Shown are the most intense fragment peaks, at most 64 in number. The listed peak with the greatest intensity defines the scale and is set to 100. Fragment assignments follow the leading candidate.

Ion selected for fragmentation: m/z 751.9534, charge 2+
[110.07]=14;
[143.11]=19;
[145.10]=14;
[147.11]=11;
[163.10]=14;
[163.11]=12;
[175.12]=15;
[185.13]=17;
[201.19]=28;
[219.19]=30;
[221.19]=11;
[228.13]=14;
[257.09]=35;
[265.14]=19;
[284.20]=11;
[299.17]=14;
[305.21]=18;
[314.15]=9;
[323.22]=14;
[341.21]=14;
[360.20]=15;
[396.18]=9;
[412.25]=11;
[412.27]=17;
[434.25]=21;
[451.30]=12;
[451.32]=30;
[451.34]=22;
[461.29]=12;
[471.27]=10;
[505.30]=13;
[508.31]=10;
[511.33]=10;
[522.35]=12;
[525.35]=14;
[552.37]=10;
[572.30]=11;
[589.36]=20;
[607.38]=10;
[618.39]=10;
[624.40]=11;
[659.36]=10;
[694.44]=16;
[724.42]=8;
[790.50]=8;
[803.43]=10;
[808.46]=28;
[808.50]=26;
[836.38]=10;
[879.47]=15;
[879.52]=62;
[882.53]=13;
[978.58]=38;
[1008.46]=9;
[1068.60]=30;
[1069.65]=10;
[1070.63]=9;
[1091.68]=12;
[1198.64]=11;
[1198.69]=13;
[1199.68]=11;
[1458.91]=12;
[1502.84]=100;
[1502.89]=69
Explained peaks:
185.13: b2
284.20: b3
299.17: internal AVQ
305.21: whole tag
451.32: y1
508.31: b5-NH3
525.35: b5
607.38: b6-NH3
624.40: b6
694.44: y4
808.50: y6
879.52: y7
978.58: y8
1091.68: y9
Best hit: LAVQLVAGGSGVK[iTRAQ8plex] 99%
PTMs: an iTRAQ 8-plex tag on K13; Formula: C60[13C]7H119N18[15N]O19; Error: -14.1 ppm; Share of listed intensity explained: 25%; Bonds covered: 8 of 12; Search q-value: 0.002

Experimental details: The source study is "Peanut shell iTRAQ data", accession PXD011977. The sample was sourced from Arachis hypogaea. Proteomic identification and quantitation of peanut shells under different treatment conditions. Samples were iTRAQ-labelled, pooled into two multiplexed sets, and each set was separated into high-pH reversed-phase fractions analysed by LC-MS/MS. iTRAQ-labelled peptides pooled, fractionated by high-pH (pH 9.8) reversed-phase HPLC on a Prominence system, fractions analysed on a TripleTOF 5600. Conditions of this sample: run type: fraction series; material: shell; extract: high-pH reversed-phase peptide fraction; itraq channels: mixed treatment conditions. The protease here was trypsin. Which instrument? TripleTOF 5600.